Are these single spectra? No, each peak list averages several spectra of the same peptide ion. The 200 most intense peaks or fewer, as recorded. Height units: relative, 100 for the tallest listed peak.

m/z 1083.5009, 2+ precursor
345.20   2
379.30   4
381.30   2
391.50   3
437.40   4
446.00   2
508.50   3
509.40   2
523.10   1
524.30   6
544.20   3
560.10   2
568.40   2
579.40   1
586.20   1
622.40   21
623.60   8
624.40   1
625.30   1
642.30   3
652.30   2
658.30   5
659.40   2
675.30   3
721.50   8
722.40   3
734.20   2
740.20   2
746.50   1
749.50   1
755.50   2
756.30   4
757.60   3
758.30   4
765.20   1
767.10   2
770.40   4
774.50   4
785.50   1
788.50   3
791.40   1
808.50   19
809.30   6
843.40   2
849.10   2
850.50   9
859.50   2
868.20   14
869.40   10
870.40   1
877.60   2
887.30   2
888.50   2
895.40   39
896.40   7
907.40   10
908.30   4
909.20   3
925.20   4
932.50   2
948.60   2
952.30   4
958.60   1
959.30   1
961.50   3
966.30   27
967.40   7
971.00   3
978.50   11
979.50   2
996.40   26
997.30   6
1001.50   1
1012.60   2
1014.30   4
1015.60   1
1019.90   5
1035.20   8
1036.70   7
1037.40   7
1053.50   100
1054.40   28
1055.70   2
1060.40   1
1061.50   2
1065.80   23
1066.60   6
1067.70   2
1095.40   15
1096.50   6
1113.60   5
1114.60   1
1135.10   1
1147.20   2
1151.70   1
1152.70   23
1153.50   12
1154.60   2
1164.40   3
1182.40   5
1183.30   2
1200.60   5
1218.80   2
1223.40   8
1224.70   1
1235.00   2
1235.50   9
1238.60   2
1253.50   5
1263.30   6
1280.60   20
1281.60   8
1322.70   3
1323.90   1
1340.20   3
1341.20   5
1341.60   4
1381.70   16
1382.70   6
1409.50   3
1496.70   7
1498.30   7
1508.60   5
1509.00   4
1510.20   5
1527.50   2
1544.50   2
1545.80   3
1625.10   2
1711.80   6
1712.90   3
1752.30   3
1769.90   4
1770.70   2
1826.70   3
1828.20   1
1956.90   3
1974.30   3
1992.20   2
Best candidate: EPLDSQDTGAVSASSVNEGFR, 99%
Theoretical neutral mass: 2164.9873 Da
Protein's organism: Schizosaccharomyces pombe
Order not shown by the fragments: E1-D4, S5-Q6, N17-E18, G19-R21
Fragment ions: 1053.50 (y(10)); 895.40 (y(8)); 1054.40 (y(10) M+1); 966.30 (y(9)); 996.40 (b(10)-H2O); 1152.70 (y(11)); 622.40 (y(5)); 1280.60 (y(13)); 808.50 (y(7)); 1381.70 (y(14)); 1095.40 (b(11)-H2O); 868.20 (b(8)-H2O); 1153.50 (y(11) M+1); 1223.40 (y(12)); 623.60 (y(5) M+1); 721.50 (y(6)); 1281.60 (y(13) M+1); 1496.70 (y(15)); 896.40 (y(8) M+1); 967.40 (y(9) M+1); 1711.80 (y(17)); 524.30 (b(5)-H2O); 1382.70 (y(14) M+1); 1113.60 (b(11)); 1182.40 (b(12)-H2O); 1200.60 (b(12)); 1253.50 (b(13)-H2O); 379.30 (y(3)); 1769.90 (b(18)-H2O); 1341.60 (b(14)-NH3); 1712.90 (y(17) M+1); 722.40 (y(6) M+1); 642.30 (a(6)); 652.30 (b(6)-H2O); 1183.30 (b(12)-H2O M+1); 1114.60 (b(11) M+1)

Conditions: Source organism: Schizosaccharomyces pombe. Fragmentation technique: CID. Fragments were measured at unit resolution, so match them within 0.5 m/z.